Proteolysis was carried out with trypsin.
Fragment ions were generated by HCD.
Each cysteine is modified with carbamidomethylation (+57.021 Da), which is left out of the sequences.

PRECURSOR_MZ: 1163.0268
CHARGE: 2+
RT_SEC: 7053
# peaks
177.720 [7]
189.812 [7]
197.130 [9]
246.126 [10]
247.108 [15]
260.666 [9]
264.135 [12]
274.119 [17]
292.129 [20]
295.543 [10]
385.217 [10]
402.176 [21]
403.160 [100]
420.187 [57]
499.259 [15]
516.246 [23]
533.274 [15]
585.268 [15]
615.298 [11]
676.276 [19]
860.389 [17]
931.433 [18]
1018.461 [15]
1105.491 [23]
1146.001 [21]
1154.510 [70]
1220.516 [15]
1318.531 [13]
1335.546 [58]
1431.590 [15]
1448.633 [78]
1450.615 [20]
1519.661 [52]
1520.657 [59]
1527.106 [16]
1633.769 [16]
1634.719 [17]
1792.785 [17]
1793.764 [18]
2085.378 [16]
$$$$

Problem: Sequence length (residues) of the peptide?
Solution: Peptide length = 20 residues.

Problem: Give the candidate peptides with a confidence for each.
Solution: QYQICLAIDDSSSMVDNHTK (confidence 0.99)

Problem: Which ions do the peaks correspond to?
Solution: 264.135 [a2]; 274.119 [b2-H2O]; 292.129 [b2]; 385.217 [y3]; 402.176 [b3-H2O]; 403.160 [b3-NH3]; 420.187 [b3]; 499.259 [y4]; 516.246 [b4-NH3]; 533.274 [b4]; 676.276 [b5-NH3]; 860.389 [b7-NH3]; 931.433 [y8]; 1018.461 [y9]; 1105.491 [y10]; 1154.510 [parent-NH3^2]; 1220.516 [y11]; 1318.531 [y12-NH3]; 1335.546 [y12]; 1431.590 [y13-NH3]; 1448.633 [y13]; 1519.661 [y14]; 1520.657 [y14 13C]; 1792.785 [y16]

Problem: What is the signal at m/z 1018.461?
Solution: Identity of m/z 1018.461: y9 - the last 9 residues (SSMVDNHTK), charge 1+.

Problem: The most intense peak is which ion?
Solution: The ion b3-NH3 gives the peak at m/z 403.160; it corresponds to the first 3 residues (QYQ), charge 1+ after loss of ammonia.

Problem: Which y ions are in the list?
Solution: y3, y4, y8, y9, y10, y11, y12, y13, y14 and y16.

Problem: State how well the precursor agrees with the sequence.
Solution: The m/z should be 1163.0279 in theory, so the error is -1.0 ppm.